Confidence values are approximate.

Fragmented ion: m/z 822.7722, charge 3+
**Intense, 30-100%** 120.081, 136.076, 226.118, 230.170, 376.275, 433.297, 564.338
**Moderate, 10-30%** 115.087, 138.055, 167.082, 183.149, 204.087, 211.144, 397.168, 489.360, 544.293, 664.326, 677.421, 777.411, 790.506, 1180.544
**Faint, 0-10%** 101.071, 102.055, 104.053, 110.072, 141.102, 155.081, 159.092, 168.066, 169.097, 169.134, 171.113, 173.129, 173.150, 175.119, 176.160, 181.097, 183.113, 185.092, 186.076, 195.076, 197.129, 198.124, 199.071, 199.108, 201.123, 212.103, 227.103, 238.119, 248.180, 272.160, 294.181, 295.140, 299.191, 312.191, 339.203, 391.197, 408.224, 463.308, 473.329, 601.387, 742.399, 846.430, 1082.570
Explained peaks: 376.275 = y_1 +K(+229.16) | 433.297 = y_2 +G | 564.338 = y_3 +M | 677.421 = y_4 +L | 790.506 = y_5 +L | 397.168 = b_1 +(+229.16)-S(+79.97) | 664.326 = b_4 +PGL | 777.411 = b_5 +L | 1180.544 = b_9 | 846.430 = b_6-H2O | 1082.570 = b_9-H3PO4 | 272.160 = internal LSA | 339.203 = internal PQL | 101.071 = immonium Q | 104.053 = immonium M | 230.170 = tag ion
Assignment: (+229.16)-S(+79.97)PGLLSSDNPQLSALLMGK(+229.16) 99%
Modified residues: a TMT 6/10/11-plex tag on the N-terminus, phosphorylation on S1 and a TMT 6/10/11-plex tag on K19 | Elemental formula: C99[13C]8H183N24[15N]2O35PS | Calculated monoisotopic mass: 2465.3007 Da | Precursor error: -2.4 ppm | Intensity explained: 47% | Cleavages seen: 9 of 18 | Organism: Homo sapiens | Precursor neutral mass: 2465.295 Da

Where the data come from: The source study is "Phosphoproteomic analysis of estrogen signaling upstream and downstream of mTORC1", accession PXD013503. The analysed material came from Homo sapiens. The study examines how estrogen signaling in breast cancer cells acts upstream and downstream of mTORC1 by comparing phosphoproteomes of cells treated with estrogen alone or with estrogen plus the mTOR inhibitor rapamycin. The samples were TMT-labelled and pooled, and each run holds all conditions mixed. The sample: strain: MCF-7; material: cells; mixed conditions: estrogen; estrogen plus rapamycin. MS instrument: Q Exactive.